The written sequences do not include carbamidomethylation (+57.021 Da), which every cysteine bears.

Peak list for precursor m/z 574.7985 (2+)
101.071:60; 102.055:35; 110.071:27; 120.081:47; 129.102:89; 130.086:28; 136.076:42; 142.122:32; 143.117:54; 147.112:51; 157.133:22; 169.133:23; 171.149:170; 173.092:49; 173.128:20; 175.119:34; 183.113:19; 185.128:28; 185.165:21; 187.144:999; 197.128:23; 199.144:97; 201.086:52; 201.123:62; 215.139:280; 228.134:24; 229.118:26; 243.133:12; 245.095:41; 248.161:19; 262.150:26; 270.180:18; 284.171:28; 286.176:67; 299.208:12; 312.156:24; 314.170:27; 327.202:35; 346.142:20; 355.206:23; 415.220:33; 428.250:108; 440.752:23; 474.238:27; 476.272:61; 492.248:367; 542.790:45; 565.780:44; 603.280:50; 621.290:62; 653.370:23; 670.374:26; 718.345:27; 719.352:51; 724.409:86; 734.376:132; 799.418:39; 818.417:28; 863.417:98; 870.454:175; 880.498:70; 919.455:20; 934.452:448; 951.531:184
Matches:
1. TIAELEPM(ox)TK (99%)
Mods: oxidation on M8
Formula: C49H85N11O18S
Matched intensity: 68%
Backbone bonds with an ion: 7 of 9
Species: Homo sapiens
Residues whose order the peaks leave open: T1-I2, P7-M8
What each peak is:
101.071:60 "?"; 102.055:35 "immonium E"; 110.071:27 "?"; 120.081:47 "?"; 129.102:89 "y(1)-H2O"; 130.086:28 "y(1)-NH3"; 136.076:42 "?"; 142.122:32 "?"; 143.117:54 "?"; 147.112:51 "y(1)"; 157.133:22 "int IA-CO"; 169.133:23 "?"; 171.149:170 "?"; 173.092:49 "int AE-CO"; 173.128:20 "?"; 175.119:34 "?"; 183.113:19 "?"; 185.128:28 "int IA"; 185.165:21 "?"; 187.144:999 "a(2)"; 197.128:23 "b(2)-H2O"; 199.144:97 "?"; 201.086:52 "int AE"; 201.123:62 "?"; 215.139:280 "b(2)"; 228.134:24 "?"; 229.118:26 "?"; 243.133:12 "int EL"; 245.095:41 "int PM(ox)"; 248.161:19 "y(2)"; 262.150:26 "?"; 270.180:18 "?"; 284.171:28 "?"; 286.176:67 "b(3)"; 299.208:12 "?"; 312.156:24 "?"; 314.170:27 "int IAE"; 327.202:35 "?"; 346.142:20 "int PM(ox)T"; 355.206:23 "?"; 415.220:33 "b(4)"; 428.250:108 "y(4)-CH4SO"; 440.752:23 "?"; 474.238:27 "y(4)-H2O"; 476.272:61 "?"; 492.248:367 "y(4)"; 542.790:45 "?"; 565.780:44 "?"; 603.280:50 "y(5)-H2O"; 621.290:62 "y(5)"; 653.370:23 "?"; 670.374:26 "y(6)-CH4SO"; 718.345:27 "?"; 719.352:51 "?"; 724.409:86 "?"; 734.376:132 "y(6)"; 799.418:39 "y(7)-CH4SO"; 818.417:28 "?"; 863.417:98 "y(7)"; 870.454:175 "y(8)-CH4SO"; 880.498:70 "?"; 919.455:20 "?"; 934.452:448 "y(8)"; 951.531:184 "?"

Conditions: Source species: Homo sapiens. The sample: fraction: 08. Proteolysis was carried out with trypsin. Ions fragmented via HCD.